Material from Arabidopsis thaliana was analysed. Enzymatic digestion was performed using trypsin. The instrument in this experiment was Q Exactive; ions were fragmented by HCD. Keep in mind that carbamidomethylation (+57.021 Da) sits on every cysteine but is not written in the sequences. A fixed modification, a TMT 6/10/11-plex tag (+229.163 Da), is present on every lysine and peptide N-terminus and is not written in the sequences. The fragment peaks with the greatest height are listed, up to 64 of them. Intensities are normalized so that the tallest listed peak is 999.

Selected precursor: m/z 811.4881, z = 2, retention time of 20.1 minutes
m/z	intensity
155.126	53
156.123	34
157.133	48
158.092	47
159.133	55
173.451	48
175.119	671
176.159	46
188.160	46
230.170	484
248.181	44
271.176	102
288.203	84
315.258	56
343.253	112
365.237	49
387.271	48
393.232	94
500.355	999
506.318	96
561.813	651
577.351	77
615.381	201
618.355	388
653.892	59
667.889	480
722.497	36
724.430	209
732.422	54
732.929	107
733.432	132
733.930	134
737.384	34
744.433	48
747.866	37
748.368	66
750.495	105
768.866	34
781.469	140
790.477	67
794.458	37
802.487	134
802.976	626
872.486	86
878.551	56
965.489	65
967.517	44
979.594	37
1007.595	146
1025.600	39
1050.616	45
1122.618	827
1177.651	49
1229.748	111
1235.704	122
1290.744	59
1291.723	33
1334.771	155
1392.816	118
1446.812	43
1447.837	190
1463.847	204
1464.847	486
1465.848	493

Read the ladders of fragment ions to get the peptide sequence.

A precursor at m/z 811.4881 with charge 2+ means a neutral mass of 1620.962 Da.

Stepping through the y ions from the C-terminus, beginning from water plus a proton (19.018):
y1 175.119: +156.101 = R
y2 288.203: +113.084 = L/I
y3 387.271: +99.068 = V
y4 500.355: +113.084 = L/I
y5 615.381: +115.026 = D
y7 872.486: +257.105 = possibly A + W, or E + Q
y8 1229.748: +357.262 = K(+229.16)
From the final y ion to the full peptide (MH+): 392.22 = Y with the terminal +229.16

The b-ion series, read from the N-terminus, with a start of 1.007 (one proton):
b1 393.232: +392.225 = Y with the terminal +229.16
b2 750.495: +357.263 = K(+229.16)
b3 878.551: +128.056 = Q
b4 1007.595: +129.044 = E
b5 1122.618: +115.023 = D
b6 1235.704: +113.086 = L/I
b7 1334.771: +99.067 = V
End of the b ladder to MH+ - H2O: 269.19 = possibly L/I + R

The peptide in the match is YKQEDIVLR, at 1620.960 Da by calculation. The masses do not tell L from I, so that choice is not read from the ladders.

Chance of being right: 0.99
Peak identities: {"158.092": "y1-NH3", "175.119": "y1", "230.170": "cleaved tag", "271.176": "y2-NH3", "288.203": "y2", "365.237": "a1", "387.271": "y3", "393.232": "b1", "500.355": "y4", "561.813": "b5²⁺", "615.381": "y5", "618.355": "b6²⁺", "667.889": "b7²⁺", "722.497": "a2", "724.430": "b8²⁺", "750.495": "b2", "802.487": "parent-H2O²⁺", "802.976": "parent-NH3²⁺", "872.486": "y7", "878.551": "b3", "979.594": "a4", "1007.595": "b4", "1122.618": "b5", "1229.748": "y8", "1235.704": "b6", "1334.771": "b7"}